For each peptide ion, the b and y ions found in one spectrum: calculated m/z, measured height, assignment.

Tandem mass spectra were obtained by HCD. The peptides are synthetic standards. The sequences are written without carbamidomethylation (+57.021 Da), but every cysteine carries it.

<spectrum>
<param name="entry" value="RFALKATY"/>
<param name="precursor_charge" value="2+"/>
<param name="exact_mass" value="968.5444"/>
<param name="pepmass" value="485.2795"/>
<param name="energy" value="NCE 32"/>
<mz_array>182.081 283.129 304.177 308.700 344.219 354.166 375.214 394.742 482.261 488.298 616.393 666.382 687.430 788.478 813.451</mz_array>
<intensity_array>580 730 40 20 400 20 130 480 60 670 1000 10 630 60 10</intensity_array>
<label>"y1" "y2" "b2" "b5^2+" "b6^2+" "y3" "b3" "b7^2+" "y4" "b4" "b5" "y6" "b6" "b7" "y7"</label>
</spectrum>

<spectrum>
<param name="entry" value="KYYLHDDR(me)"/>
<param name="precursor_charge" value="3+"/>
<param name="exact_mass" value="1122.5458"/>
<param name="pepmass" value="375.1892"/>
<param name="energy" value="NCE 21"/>
<mz_array>189.135 278.627 304.162 335.169 353.190 410.703 416.701 419.188 455.229 498.233 556.247 568.313 669.331 832.395</mz_array>
<intensity_array>40 170 110 150 50 20 280 280 20 1000 150 50 120 20</intensity_array>
<label>"y1" "y4^2+" "y2" "y5^2+" "b5^2+" "b6^2+" "y6^2+" "y3" "b3" "y7^2+" "y4" "b4" "y5" "y6"</label>
</spectrum>

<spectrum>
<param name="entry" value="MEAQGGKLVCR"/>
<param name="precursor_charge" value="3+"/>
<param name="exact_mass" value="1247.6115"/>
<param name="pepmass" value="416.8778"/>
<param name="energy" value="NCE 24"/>
<mz_array>175.119 261.090 274.155 332.127 335.150 395.224 434.218 459.253 494.771 547.302 559.293 675.397 732.419 789.440</mz_array>
<intensity_array>20 140 10 20 40 120 80 100 950 100 1000 10 20 110</intensity_array>
<label>"y1" "b2" "y4^2+" "b3" "y2" "y7^2+" "y3" "y8^2+" "y9^2+" "y4" "y10^2+" "y5" "y6" "y7"</label>
</spectrum>

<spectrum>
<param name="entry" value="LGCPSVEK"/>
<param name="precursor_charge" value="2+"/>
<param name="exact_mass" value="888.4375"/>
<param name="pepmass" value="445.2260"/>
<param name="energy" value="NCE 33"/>
<mz_array>147.113 171.113 276.155 280.158 331.143 360.173 375.224 462.256 559.309 719.339 776.361</mz_array>
<intensity_array>270 240 140 40 210 190 130 100 1000 230 760</intensity_array>
<label>"y1" "b2" "y2" "y5^2+" "b3" "y6^2+" "y3" "y4" "y5" "y6" "y7"</label>
</spectrum>

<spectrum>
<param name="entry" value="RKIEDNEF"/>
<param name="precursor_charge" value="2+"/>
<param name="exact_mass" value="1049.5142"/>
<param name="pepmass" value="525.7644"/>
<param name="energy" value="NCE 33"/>
<mz_array>166.086 285.203 295.129 321.682 378.704 398.287 443.225 527.330 642.357 756.400 885.442</mz_array>
<intensity_array>900 110 50 180 270 180 660 440 1000 840 730</intensity_array>
<label>"y1" "b2" "y2" "b5^2+" "b6^2+" "b3" "b7^2+" "b4" "b5" "b6" "b7"</label>
</spectrum>

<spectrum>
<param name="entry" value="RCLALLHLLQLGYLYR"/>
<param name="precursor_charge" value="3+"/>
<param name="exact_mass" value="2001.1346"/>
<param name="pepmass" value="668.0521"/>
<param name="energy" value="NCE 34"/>
<mz_array>175.119 338.182 432.747 451.266 489.289 501.260 545.831 609.861 614.344 638.364 671.351 694.913 727.428 784.435 864.487 912.494 1025.578 1138.662 1275.721</mz_array>
<intensity_array>120 30 810 30 350 50 120 110 250 30 300 70 1000 270 130 390 470 240 40</intensity_array>
<label>"y1" "y2" "b7^2+" "y3" "b8^2+" "b4" "b9^2+" "b10^2+" "b5" "y10^2+" "y5" "b12^2+" "b6" "y6" "b7" "y7" "y8" "y9" "y10"</label>
</spectrum>

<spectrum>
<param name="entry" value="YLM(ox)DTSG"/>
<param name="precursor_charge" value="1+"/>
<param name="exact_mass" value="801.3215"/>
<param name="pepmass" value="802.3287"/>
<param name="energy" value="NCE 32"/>
<mz_array>163.071 264.119 277.155 379.146 424.190 526.181 539.217 639.265 640.265</mz_array>
<intensity_array>60 190 1000 40 800 290 360 100 260</intensity_array>
<label>"y2" "y3" "b2" "y4" "b3" "y5" "b4" "y6" "b5"</label>
</spectrum>

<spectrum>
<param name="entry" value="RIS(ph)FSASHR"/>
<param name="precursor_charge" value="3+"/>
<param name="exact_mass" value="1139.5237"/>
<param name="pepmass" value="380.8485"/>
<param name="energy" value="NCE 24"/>
<mz_array>156.593 175.119 200.109 235.627 270.192 279.143 312.178 352.677 399.210 470.247 557.279 584.259 671.291 742.328</mz_array>
<intensity_array>60 130 200 230 250 140 230 40 1000 660 210 20 60 30</intensity_array>
<label>"y2^2+" "y1" "y3^2+" "y4^2+" "b2" "y5^2+" "y2" "y6^2+" "y3" "y4" "y5" "b4" "b5" "b6"</label>
</spectrum>

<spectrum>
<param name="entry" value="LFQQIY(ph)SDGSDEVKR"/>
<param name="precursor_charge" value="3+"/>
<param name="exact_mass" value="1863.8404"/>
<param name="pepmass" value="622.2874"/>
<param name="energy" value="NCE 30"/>
<mz_array>175.119 261.160 303.214 323.680 367.196 389.218 395.706 402.282 453.220 496.736 517.277 531.325 618.251 646.352 674.793 733.384 738.822 790.405 802.851 876.385 905.432 992.464 1235.494 1348.578</mz_array>
<intensity_array>270 290 70 50 50 180 330 140 110 220 140 200 1000 180 940 70 80 470 120 180 250 430 260 80</intensity_array>
<label>"y1" "b2" "y2" "y5^2+" "y6^2+" "b3" "y7^2+" "y3" "y8^2+" "y9^2+" "b4" "y4" "y10^2+" "y5" "y11^2+" "y6" "y12^2+" "y7" "y13^2+" "y14^2+" "y8" "y9" "y10" "y11"</label>
</spectrum>

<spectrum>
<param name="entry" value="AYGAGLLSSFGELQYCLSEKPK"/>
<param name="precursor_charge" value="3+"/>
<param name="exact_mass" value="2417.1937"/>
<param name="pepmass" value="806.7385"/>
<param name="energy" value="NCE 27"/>
<mz_array>147.113 235.108 244.166 292.129 363.166 372.261 420.188 431.229 501.303 512.760 533.272 588.335 633.332 646.356 697.853 701.419 726.364 733.388 799.898 843.414 861.450 886.930 943.472 1000.014 1024.513 1028.525 1064.043 1092.554 1136.551 1152.572 1153.552 1174.086 1265.656 1266.636 1394.698 1451.720 1598.788 1685.820 1772.852</mz_array>
<intensity_array>10 440 200 660 140 110 90 50 40 20 190 100 30 80 10 50 110 30 140 280 90 960 1000 210 130 720 190 970 20 90 60 20 60 40 20 70 30 30 30</intensity_array>
<label>"y1" "b2" "y2" "b3" "b4" "y3" "b5" "y7^2+" "y4" "y8^2+" "b6" "y5" "y10^2+" "b7" "y11^2+" "y6" "y12^2+" "b8" "y13^2+" "y14^2+" "y7" "y15^2+" "y16^2+" "y17^2+" "y8" "y18^2+" "y19^2+" "y20^2+" "b21^2+" "y9" "b12" "y21^2+" "y10" "b13" "y11" "y12" "y13" "y14" "y15"</label>
</spectrum>